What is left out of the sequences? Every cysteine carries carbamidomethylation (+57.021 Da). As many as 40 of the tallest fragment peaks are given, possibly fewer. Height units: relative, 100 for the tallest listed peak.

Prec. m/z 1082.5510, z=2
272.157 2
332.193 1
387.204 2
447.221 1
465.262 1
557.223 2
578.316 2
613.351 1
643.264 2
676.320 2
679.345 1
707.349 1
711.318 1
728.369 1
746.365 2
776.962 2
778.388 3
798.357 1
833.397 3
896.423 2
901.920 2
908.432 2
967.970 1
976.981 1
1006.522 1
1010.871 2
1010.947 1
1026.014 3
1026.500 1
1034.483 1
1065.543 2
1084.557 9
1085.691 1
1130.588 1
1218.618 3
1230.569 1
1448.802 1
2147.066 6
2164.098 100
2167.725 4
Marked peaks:
332.19	y3
447.22	y4
746.37	y7
833.40	y8
1130.59	y11
1026.01	y19^2
578.32	b5
707.35	b6
778.39	b7
1034.48	b9
1218.62	b11
728.37	y7-H2O
967.97	y18-NH3^2
908.43	b17-NH3^2
2164.10	parent
Peptide call: LVHNNEAQQAIISALDDANK
Assignment confidence: probable, 90%
Molecular formula: C91H150N28O33
Bonds covered: 10 of 19
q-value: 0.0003
Protein: Outer dynein arm-docking complex subunit 4 (Odad4, Q9D4B2)
Protein positions: 467-486

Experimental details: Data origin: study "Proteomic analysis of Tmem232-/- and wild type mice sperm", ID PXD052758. This sample is of Mus musculus origin. The sample: material: sperm from caudal epididymis; time: 8 weeks old; multiplexed genotypes: Tmem232 knockout and wild type. The protease used was trypsin. For these measurements the instrument was timsTOF Pro. Where isotope peaks gave a fragment's charge, it was converted to its singly charged m/z.